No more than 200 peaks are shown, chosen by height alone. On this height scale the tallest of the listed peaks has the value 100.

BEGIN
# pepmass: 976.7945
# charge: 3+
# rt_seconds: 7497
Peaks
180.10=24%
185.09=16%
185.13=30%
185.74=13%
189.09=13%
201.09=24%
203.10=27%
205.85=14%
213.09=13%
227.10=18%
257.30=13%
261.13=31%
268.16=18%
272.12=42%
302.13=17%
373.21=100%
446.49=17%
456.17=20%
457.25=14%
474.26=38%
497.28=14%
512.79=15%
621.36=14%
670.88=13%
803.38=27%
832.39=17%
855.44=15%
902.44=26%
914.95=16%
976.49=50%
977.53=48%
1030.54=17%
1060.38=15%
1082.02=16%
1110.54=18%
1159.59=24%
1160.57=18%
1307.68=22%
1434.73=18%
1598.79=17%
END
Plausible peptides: {"TTSSNVLM[+15.9949]VSTEGGM[+15.9949]EIEKVAEETPEK": "90%"}
Mods: oxidation on M8 and oxidation on M15; Theoretical neutral mass: 2927.3628 Da; Share of listed intensity explained: 47%; Bonds covered: 7 of 26; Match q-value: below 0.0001; From protein: Succinate--CoA ligase [ADP-forming] subunit beta (sucC, Q8KFE7); Location: 121-147; Precursor neutral mass: 2927.362 Da
Interpreted peaks:
185.09 b2-H2O+
189.09 int TS
201.09 int AE
203.10 b2+
227.10 int PE
261.13 int LM[+15.9949]
272.12 b3-H2O+
373.21 y3+
474.26 y4+
803.38 y7+
832.39 b8-H2O+
902.44 y8+
1030.54 y9+
1159.59 y10+
1598.79 y15-CH4SO+

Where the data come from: The sample under study is from Chlorobaculum tepidum TLS. Conditions of this sample: material: whole cell lysate; time: 20 hours post incubation. Proteins were proteolysed with trypsin. Fragmentation technique: HCD.